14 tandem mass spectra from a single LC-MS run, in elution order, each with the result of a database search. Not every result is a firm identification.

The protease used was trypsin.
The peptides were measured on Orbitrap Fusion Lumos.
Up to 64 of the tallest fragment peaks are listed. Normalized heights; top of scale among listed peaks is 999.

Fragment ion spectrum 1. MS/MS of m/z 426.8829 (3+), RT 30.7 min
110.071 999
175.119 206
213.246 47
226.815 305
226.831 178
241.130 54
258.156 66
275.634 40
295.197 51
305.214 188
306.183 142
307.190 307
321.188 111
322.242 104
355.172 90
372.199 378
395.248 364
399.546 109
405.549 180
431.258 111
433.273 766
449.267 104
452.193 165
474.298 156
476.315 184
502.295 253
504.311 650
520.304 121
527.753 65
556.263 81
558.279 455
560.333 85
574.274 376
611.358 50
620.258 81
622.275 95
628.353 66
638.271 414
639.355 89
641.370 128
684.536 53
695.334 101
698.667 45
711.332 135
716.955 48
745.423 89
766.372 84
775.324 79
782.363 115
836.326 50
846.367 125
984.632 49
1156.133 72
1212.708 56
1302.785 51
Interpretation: [TMTpro]-QAHWNM[Dioxidation]R
Probability correct: 90%
Alternatives: -
Monoisotopic mass: 1277.6260 Da
Precursor mass error: +0.7 ppm
Peak annotations: 110.071 = imm. H, 175.119 = y1, 305.214 = intact tag, 321.188 = b3++, 433.273 = b1, 452.193 = y3, 476.315 = a2, 504.311 = b2, 620.258 = y4-H2O, 638.271 = y4, 641.370 = b3, 775.324 = y5, 846.367 = y6

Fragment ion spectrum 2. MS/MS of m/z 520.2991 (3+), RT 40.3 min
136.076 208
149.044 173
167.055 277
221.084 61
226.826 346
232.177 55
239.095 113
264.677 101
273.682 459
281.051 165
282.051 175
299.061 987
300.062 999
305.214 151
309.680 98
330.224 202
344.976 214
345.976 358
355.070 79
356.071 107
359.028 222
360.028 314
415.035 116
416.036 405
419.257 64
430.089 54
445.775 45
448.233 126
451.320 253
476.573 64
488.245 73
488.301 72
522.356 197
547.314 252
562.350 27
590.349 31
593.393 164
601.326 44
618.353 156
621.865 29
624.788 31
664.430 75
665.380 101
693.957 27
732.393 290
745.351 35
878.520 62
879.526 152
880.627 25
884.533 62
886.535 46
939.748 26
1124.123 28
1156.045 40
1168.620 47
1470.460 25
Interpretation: [TMTpro]-GGQANYAAAK[TMTpro]
Probability correct: 99%
Alternatives: -
Monoisotopic mass: 1557.8760 Da
Precursor mass error: -0.4 ppm
Peak annotations: 136.076 = imm. Y, 305.214 = intact tag, 419.257 = b2, 451.320 = y1, 522.356 = y2, 547.314 = b3, 593.393 = y3, 601.326 = b4-NH3, 618.353 = b4, 664.430 = y4, 732.393 = b5

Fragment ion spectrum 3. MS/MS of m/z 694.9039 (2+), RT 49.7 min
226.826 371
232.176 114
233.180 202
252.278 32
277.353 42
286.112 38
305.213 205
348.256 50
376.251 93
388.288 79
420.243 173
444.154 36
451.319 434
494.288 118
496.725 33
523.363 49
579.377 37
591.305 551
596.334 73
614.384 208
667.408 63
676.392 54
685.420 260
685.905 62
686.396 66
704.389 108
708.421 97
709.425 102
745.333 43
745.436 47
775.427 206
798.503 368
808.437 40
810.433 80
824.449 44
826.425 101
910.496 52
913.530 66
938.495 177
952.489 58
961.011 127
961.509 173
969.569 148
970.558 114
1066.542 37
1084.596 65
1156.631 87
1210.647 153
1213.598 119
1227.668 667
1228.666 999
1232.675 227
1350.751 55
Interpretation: [TMTpro]-N[Deamidated]GNLAYK[TMTpro]
Probability correct: 90%
Alternatives: [TMTpro]-NGN[Deamidated]LAYK[TMTpro] 5%
Monoisotopic mass: 1387.7957 Da
Precursor mass error: -1.7 ppm
Peak annotations for the leading candidate: 305.213 = intact tag, 420.243 = b1, 451.319 = y1, 591.305 = b3, 614.384 = y2, 667.408 = y3-H2O, 676.392 = a4, 685.420 = y3, 685.905 = prec-H2O++, 686.396 = prec-NH3++, 704.389 = b4, 775.427 = b5, 798.503 = y4, 910.496 = a6, 938.495 = b6, 969.569 = y6

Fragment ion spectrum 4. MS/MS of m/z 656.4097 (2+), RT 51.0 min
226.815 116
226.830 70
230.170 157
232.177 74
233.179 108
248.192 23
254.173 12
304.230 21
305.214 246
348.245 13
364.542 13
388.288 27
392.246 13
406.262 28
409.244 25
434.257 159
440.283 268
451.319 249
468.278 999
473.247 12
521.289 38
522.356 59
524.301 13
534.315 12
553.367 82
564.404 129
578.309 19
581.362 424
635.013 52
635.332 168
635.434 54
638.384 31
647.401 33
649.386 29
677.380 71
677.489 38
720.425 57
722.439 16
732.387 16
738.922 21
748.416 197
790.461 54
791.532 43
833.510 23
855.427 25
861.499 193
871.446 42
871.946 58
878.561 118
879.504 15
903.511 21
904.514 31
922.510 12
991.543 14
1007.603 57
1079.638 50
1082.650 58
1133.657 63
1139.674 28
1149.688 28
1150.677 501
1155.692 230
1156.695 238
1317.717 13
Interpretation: [TMTpro]-Q[Deamidated]SGVLAK[TMTpro]
Probability correct: 99%
Alternatives: -
Monoisotopic mass: 1310.8055 Da
Precursor mass error: -0.5 ppm
Source protein: ATP synthase subunit beta (atpD, Q6MGM7)
Peak annotations: 305.214 = intact tag, 406.262 = a1, 434.257 = b1, 451.319 = y1, 521.289 = b2, 522.356 = y2, 578.309 = b3, 635.434 = y3, 647.401 = prec-H2O++, 649.386 = a4, 677.380 = b4, 790.461 = b5, 791.532 = y5, 833.510 = a6, 861.499 = b6, 878.561 = y6

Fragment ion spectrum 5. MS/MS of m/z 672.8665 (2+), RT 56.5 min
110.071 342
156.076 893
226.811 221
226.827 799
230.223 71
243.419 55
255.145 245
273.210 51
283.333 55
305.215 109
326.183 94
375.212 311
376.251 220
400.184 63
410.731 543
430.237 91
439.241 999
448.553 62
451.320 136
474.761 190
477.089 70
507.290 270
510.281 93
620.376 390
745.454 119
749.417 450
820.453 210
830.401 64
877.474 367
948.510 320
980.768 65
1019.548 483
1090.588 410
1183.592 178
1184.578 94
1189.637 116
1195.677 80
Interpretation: [TMTpro]-AMIEAGAAAVH
Probability correct: 99%
Alternatives: -
Monoisotopic mass: 1343.7192 Da
Precursor mass error: -0.6 ppm
Peak annotations: 110.071 = imm. H, 156.076 = y1, 255.145 = y2, 305.215 = intact tag, 326.183 = y3, 376.251 = b1, 507.290 = b2, 620.376 = b3, 749.417 = b4, 820.453 = b5, 877.474 = b6, 948.510 = b7, 1019.548 = b8, 1090.588 = b9

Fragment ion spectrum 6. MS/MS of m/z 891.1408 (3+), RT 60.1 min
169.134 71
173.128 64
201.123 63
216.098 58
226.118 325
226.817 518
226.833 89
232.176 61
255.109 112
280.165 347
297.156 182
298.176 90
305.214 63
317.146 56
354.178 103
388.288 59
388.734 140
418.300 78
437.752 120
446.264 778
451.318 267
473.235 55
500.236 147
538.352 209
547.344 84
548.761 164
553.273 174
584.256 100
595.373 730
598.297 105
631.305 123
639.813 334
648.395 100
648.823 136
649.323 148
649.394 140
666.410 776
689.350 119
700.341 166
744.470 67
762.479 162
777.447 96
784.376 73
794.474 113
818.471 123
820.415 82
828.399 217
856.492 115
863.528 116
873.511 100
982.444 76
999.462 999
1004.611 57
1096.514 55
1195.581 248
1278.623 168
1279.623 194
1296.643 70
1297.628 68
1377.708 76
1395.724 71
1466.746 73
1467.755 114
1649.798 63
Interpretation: SQTVHFQGNPVTVANSIPQAGSK[TMTpro]
Probability correct: 99%
Alternatives: -
Monoisotopic mass: 2670.4050 Da
Precursor mass error: -1.7 ppm
Peak annotations: 173.128 = TV-CO internal, 201.123 = TV internal, 216.098 = b2, 226.118 = PQ internal, 280.165 = PVT-H2O internal, 297.156 = PQA internal, 298.176 = PVT internal, 305.214 = intact tag, 317.146 = b3, 354.178 = PQAG internal, 388.734 = y5-H2O++, 437.752 = y6-NH3++, 446.264 = y6++, 451.318 = y1, 500.236 = b9++, 538.352 = y2, 548.761 = b10++, 553.273 = b5, 595.373 = y3, 598.297 = b11++, 639.813 = b12-H2O++, 648.395 = y4-H2O, 648.823 = b12++, 649.323 = b12++ iso1, 666.410 = y4, 689.350 = b13-H2O++, 700.341 = b6, 777.447 = y5-NH3, 794.474 = y5, 828.399 = b7, 873.511 = y6-H2O, 982.444 = b9-NH3, 999.462 = b9, 1004.611 = y7, 1096.514 = b10, 1195.581 = b11, 1278.623 = b12-H2O, 1279.623 = b12-H2O iso1, 1296.643 = b12, 1377.708 = b13-H2O, 1466.746 = b14, 1467.755 = b14 iso1, 1649.798 = b16-H2O

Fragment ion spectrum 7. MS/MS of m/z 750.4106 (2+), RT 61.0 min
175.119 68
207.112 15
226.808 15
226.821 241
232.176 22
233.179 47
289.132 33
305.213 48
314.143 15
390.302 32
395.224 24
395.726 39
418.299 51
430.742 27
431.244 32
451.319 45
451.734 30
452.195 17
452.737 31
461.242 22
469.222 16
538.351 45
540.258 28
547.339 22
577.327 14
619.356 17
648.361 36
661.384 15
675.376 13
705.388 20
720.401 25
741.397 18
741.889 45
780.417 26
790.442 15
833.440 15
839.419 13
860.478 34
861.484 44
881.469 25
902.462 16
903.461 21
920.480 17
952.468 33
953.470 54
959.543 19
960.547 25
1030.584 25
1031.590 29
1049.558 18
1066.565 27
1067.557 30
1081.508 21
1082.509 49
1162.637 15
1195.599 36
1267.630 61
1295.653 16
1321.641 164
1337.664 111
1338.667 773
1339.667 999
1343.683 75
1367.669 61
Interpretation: [TMTpro]-QFAQ[Deamidated]TPALYR
Probability correct: 80%
Alternatives: -
Peak annotations: 175.119 = y1, 305.213 = intact tag, 451.734 = y8-H2O++, 619.356 = y5, 720.401 = y6, 741.397 = prec-H2O++, 741.889 = prec-NH3++, 780.417 = b4, 881.469 = b5, 902.462 = y8-H2O, 903.461 = y8-NH3, 920.480 = y8, 1049.558 = b7, 1067.557 = y9, 1162.637 = b8
Looks chimeric with: [TMTpro]-LENQAVAYMR [z=2] - 469.222 = y3, 540.258 = y4, 547.339 = b2, 661.384 = b3, 860.478 = b5, 952.468 = y8, 959.543 = b6, 1030.584 = b7, 1081.508 = y9

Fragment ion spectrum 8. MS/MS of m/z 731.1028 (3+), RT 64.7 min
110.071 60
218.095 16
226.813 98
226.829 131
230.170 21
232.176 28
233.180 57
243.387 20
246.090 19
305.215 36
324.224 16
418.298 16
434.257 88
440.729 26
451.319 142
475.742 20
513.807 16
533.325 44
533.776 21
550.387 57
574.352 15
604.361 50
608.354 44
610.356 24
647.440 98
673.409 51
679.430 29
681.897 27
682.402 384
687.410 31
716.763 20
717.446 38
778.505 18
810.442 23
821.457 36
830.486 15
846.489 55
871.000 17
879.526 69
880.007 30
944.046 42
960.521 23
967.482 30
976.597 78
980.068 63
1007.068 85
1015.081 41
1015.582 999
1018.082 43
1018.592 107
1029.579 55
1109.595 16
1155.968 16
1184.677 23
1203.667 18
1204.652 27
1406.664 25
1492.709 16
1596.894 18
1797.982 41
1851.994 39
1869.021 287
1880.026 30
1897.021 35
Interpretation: [TMTpro]-EVALENVRPTVEVK[TMTpro]
Probability correct: 99%
Alternatives: -
Monoisotopic mass: 2190.2869 Da
Precursor mass error: -0.2 ppm
Peak annotations: 305.215 = intact tag, 434.257 = b1, 451.319 = y1, 533.325 = b2, 550.387 = y2, 604.361 = b3, 608.354 = b8++, 673.409 = y9++, 679.430 = y3, 717.446 = b4, 778.505 = y4, 821.457 = b12++, 846.489 = b5, 871.000 = b13++, 879.526 = y13++, 976.597 = y6

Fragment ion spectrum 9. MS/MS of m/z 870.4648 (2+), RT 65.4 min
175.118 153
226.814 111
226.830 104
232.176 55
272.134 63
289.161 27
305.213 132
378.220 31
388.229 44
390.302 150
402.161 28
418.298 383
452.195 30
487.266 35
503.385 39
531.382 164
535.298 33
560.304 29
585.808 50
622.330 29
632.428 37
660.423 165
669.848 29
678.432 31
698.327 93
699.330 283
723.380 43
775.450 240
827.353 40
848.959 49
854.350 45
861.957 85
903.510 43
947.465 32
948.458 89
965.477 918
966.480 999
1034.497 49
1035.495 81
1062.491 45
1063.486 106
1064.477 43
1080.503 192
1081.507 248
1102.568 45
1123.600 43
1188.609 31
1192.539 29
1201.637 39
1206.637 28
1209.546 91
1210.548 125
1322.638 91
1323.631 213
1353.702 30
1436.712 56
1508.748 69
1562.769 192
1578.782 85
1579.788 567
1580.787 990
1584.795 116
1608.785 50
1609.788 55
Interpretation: [TMTpro]-LLEN[Deamidated]GANTSFVNR
Probability correct: 99%
Alternatives: -
Monoisotopic mass: 1738.9175 Da
Precursor mass error: -1.4 ppm
Peak annotations: 175.118 = y1, 272.134 = y2-NH3, 289.161 = y2, 305.213 = intact tag, 388.229 = y3, 390.302 = a1, 418.298 = b1, 503.385 = a2, 531.382 = b2, 535.298 = y4, 622.330 = y5, 632.428 = a3, 660.423 = b3, 723.380 = y6, 775.450 = b4, 861.957 = prec-NH3++, 903.510 = b6, 947.465 = y9-H2O, 948.458 = y9-NH3, 965.477 = y9, 966.480 = y9 iso1, 1062.491 = y10-H2O, 1063.486 = y10-NH3, 1080.503 = y10, 1081.507 = y10 iso1, 1188.609 = b9-NH3, 1209.546 = y11, 1210.548 = y11 iso1, 1322.638 = y12

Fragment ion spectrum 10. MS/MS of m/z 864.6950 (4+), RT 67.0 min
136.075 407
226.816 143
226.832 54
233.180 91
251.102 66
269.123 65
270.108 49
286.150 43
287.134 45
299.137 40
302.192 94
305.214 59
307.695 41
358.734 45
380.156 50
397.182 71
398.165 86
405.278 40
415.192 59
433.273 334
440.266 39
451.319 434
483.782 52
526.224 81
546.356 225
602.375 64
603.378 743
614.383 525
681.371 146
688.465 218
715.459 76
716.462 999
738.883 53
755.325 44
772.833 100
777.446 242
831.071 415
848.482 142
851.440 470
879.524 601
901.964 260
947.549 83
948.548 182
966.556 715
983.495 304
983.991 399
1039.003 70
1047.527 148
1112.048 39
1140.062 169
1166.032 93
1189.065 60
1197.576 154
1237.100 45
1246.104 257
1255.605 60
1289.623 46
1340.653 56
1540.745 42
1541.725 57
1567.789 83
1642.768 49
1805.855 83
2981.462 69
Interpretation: [TMTpro]-QIGIYSPNGQQYTPQDREQ[Deamidated]VAYYK[TMTpro]
Probability correct: 95%
Alternatives: -
Monoisotopic mass: 3454.7654 Da
Precursor mass error: -4.2 ppm
Peak annotations: 136.075 = imm. Y, 251.102 = YS internal, 269.123 = PNG internal, 286.150 = RE internal, 305.214 = intact tag, 307.695 = y2++, 397.182 = PNGQ internal, 405.278 = a1, 415.192 = REQ[Deamidated] internal, 433.273 = b1, 451.319 = y1, 546.356 = b2, 603.378 = b3, 614.383 = y2, 681.371 = y8++, 688.465 = a4, 716.462 = b4, 738.883 = y9++, 755.325 = PQDREQ[Deamidated] internal, 777.446 = y3, 848.482 = y4, 851.440 = y11++, 879.524 = b5, 901.964 = y12++, 947.549 = y5, 948.548 = b6-H2O, 966.556 = b6, 983.495 = y13++, 983.991 = y13++ iso1, 1039.003 = y14-NH3++, 1047.527 = y14++, 1140.062 = y16++, 1237.100 = y18-NH3++, 1246.104 = b19-H2O++

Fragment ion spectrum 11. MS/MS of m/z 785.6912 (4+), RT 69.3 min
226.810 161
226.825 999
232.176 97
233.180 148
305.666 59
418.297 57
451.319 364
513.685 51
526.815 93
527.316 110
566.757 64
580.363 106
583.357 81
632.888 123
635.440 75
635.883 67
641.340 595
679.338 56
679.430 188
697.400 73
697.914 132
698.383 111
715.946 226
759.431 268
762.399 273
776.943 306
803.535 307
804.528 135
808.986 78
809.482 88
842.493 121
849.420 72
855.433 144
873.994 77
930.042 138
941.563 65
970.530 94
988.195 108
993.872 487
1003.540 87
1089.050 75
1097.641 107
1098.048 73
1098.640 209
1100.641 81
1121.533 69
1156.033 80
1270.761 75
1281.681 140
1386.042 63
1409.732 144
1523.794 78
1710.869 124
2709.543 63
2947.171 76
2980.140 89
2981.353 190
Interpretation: [TMTpro]-LRGETASFDIEAN[Deamidated]GK[TMTpro]VYVEK[TMTpro]
Probability correct: 90%
Alternatives: -
Monoisotopic mass: 3138.7383 Da
Precursor mass error: -0.8 ppm
Peak annotations: 418.297 = b1, 451.319 = y1, 580.363 = y2, 641.340 = b9++, 679.430 = y3, 715.946 = y7++, 762.399 = b11++, 808.986 = y9++, 809.482 = y9++ iso1, 842.493 = y4, 855.433 = b13++, 930.042 = y11++, 941.563 = y5, 1281.681 = b9, 1523.794 = b11

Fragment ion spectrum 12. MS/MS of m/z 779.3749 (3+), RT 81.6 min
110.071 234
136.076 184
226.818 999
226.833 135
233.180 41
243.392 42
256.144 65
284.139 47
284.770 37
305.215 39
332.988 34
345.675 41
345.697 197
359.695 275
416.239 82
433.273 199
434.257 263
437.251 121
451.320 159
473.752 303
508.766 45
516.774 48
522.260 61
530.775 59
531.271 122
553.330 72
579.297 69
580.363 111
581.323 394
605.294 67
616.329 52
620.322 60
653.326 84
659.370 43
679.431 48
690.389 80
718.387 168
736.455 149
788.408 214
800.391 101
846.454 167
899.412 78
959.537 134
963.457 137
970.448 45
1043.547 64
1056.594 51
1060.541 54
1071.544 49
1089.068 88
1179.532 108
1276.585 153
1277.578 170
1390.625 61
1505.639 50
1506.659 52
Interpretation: [TMTpro]-EFHLDNPSQ[Deamidated]YFTDYVR
Probability correct: 98%
Alternatives: -
Monoisotopic mass: 2335.1082 Da
Precursor mass error: -2.3 ppm
Peak annotations: 110.071 = imm. H, 136.076 = imm. Y, 305.215 = intact tag, 359.695 = b3++, 416.239 = b4++, 434.257 = b1, 437.251 = y3, 473.752 = b5++, 522.260 = b6-NH3++, 530.775 = b6++, 553.330 = a2, 579.297 = b7++, 581.323 = b2, 653.326 = y5, 690.389 = a3, 718.387 = b3, 800.391 = y6, 963.457 = y7, 1060.541 = b6, 1179.532 = y9, 1276.585 = y10, 1277.578 = y10 iso1, 1390.625 = y11, 1505.639 = y12

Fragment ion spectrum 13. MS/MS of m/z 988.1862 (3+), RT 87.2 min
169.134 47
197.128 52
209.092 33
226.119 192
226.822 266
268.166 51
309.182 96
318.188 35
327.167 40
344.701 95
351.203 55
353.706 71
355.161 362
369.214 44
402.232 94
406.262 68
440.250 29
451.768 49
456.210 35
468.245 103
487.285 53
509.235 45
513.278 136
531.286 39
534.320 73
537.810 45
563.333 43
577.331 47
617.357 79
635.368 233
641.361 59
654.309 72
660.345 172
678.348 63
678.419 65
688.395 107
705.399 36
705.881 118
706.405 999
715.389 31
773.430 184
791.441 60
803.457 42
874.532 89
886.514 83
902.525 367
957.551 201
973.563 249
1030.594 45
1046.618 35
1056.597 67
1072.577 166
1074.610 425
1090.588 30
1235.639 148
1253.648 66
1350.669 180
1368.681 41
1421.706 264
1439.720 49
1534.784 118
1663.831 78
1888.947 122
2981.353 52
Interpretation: not identified

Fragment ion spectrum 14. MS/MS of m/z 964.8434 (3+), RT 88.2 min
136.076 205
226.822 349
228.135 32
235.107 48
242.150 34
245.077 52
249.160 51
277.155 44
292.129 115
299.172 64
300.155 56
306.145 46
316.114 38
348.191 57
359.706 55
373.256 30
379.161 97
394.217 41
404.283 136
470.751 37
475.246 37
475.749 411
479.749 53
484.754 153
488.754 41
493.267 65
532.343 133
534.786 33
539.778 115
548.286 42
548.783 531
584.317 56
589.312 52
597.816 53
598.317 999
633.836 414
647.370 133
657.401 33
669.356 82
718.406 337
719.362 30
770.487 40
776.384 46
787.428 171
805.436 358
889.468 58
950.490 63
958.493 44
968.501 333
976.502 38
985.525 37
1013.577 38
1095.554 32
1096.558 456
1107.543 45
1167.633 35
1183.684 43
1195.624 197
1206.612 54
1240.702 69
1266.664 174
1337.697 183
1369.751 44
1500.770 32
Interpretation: [TMTpro]-NANDGISMIQTAEGGLNEVGNIIVR as its M+3 isotope
Probability correct: 80%
Alternatives: [TMTpro]-NANDGISM[Oxidation]VQTAEGGLNEIGNIVVR as its M+1 isotope 10%
Peak annotations for the leading candidate: 719.362 = b4, 770.487 = y7, 776.384 = b5, 889.468 = b6, 958.493 = b7-H2O, 976.502 = b7, 1013.577 = y9, 1107.543 = b8, 1183.684 = y11, 1240.702 = y12, 1369.751 = y13